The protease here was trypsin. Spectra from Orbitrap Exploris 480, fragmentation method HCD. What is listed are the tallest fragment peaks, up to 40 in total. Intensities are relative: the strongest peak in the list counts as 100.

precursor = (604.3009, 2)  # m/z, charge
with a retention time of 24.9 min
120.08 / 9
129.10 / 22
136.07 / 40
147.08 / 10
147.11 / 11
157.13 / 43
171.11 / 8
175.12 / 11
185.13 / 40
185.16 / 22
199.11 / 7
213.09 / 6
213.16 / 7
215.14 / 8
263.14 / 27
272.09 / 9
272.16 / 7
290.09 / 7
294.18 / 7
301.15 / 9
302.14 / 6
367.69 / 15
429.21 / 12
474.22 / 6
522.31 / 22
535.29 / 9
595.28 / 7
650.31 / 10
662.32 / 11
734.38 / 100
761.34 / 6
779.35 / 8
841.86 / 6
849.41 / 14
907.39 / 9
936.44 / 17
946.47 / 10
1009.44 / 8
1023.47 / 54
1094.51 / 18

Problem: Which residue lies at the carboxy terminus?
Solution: Arginine, written R.

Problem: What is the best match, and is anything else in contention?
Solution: LASSDPDYAIR - 0.99

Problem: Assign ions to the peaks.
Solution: y1 = 175.12, y4 = 522.31, y6 = 734.38, y6^2 = 367.69, y7 = 849.41, y8 = 936.44, y9 = 1023.47, y10 = 1094.51, b2 = 185.13, b3 = 272.16, b5 = 474.22, a2 = 157.13, internal DP = 213.09, internal SSD-18 = 272.09, internal SSD = 290.09, imm. Y = 136.07

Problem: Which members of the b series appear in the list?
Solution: b2, b3 and b5.

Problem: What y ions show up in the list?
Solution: y1, y4, y6, y7, y8, y9 and y10.